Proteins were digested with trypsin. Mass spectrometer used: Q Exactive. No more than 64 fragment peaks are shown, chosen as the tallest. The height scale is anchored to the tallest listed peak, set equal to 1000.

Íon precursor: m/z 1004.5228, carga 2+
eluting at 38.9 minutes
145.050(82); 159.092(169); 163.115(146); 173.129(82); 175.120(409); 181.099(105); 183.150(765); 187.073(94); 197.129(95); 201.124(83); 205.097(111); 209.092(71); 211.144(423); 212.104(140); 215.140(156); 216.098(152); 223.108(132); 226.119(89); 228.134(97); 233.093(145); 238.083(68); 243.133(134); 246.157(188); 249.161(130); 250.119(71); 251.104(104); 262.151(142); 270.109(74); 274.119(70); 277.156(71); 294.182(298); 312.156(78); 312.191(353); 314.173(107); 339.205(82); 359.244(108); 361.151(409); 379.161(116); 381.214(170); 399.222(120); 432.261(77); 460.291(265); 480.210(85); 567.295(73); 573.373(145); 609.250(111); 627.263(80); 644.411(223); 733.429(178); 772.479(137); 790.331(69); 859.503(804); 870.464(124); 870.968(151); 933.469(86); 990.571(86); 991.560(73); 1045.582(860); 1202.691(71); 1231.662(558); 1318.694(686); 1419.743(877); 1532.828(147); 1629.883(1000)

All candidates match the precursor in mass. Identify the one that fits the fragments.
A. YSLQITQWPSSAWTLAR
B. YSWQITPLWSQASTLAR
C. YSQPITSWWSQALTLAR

Answer: C, YSQPITSWWSQALTLAR.

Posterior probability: 99%
Identified fragments: 159.092 [W immonium], 175.120 [y1], 183.150 [PI-CO internal], 197.129 [IT-H2O internal], 211.144 [PI internal], 215.140 [IT internal], 216.098 [SQ internal], 223.108 [a2], 226.119 [QP internal], 233.093 [b2-H2O], 246.157 [y2], 251.104 [b2], 274.119 [SW internal], 294.182 [PIT-H2O internal], 312.191 [PIT internal], 339.205 [QPI internal], 359.244 [y3], 361.151 [b3-H2O], 379.161 [b3], 399.222 [PITS internal], 460.291 [y4], 573.373 [y5], 644.411 [y6], 859.503 [y8], 870.464 [y15-H2O++], 870.968 [y15-NH3++], 1045.582 [y9], 1231.662 [y10], 1318.694 [y11], 1419.743 [y12], 1532.828 [y13], 1629.883 [y14]